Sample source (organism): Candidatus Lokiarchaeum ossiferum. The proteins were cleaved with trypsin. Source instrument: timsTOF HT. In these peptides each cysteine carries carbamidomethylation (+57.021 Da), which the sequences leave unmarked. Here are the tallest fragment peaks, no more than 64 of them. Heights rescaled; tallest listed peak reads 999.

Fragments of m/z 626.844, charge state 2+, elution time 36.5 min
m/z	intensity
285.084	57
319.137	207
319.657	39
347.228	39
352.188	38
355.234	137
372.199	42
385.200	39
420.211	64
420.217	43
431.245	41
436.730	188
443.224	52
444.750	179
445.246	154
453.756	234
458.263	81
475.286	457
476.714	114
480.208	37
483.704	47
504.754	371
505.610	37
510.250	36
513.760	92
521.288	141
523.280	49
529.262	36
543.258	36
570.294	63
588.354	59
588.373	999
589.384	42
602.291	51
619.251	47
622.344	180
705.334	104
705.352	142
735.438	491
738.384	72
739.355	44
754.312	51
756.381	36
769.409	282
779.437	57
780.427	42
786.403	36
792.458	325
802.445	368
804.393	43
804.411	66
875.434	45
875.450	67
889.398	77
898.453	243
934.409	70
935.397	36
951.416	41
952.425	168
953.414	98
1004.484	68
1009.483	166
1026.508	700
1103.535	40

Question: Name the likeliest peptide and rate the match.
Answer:
  LIQEFTTSVSK [99%]

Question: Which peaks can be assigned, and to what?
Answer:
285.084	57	n/a
319.137	207	n/a
319.657	39	n/a
347.228	39	n/a
352.188	38	n/a
355.234	137	b3
372.199	42	n/a
385.200	39	n/a
420.211	64	n/a
420.217	43	n/a
431.245	41	n/a
436.730	188	n/a
443.224	52	n/a
444.750	179	n/a
445.246	154	n/a
453.756	234	n/a
458.263	81	n/a
475.286	457	n/a
476.714	114	n/a
480.208	37	n/a
483.704	47	n/a
504.754	371	y9-H2O++
505.610	37	n/a
510.250	36	n/a
513.760	92	y9++
521.288	141	y5
523.280	49	n/a
529.262	36	n/a
543.258	36	n/a
570.294	63	y10++
588.354	59	n/a
588.373	999	n/a
589.384	42	n/a
602.291	51	n/a
619.251	47	n/a
622.344	180	y6
705.334	104	n/a
705.352	142	n/a
735.438	491	n/a
738.384	72	n/a
739.355	44	n/a
754.312	51	n/a
756.381	36	n/a
769.409	282	y7
779.437	57	n/a
780.427	42	n/a
786.403	36	n/a
792.458	325	n/a
802.445	368	n/a
804.393	43	n/a
804.411	66	n/a
875.434	45	n/a
875.450	67	n/a
889.398	77	n/a
898.453	243	y8
934.409	70	n/a
935.397	36	n/a
951.416	41	n/a
952.425	168	n/a
953.414	98	n/a
1004.484	68	n/a
1009.483	166	y9-NH3
1026.508	700	y9
1103.535	40	n/a

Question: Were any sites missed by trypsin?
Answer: Missed sites: 0.

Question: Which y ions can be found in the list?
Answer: y5, y6, y7, y8, y9 and y10.

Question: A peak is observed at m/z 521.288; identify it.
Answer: That peak, m/z 521.288, is y5: the last 5 residues (TSVSK), charge 1+.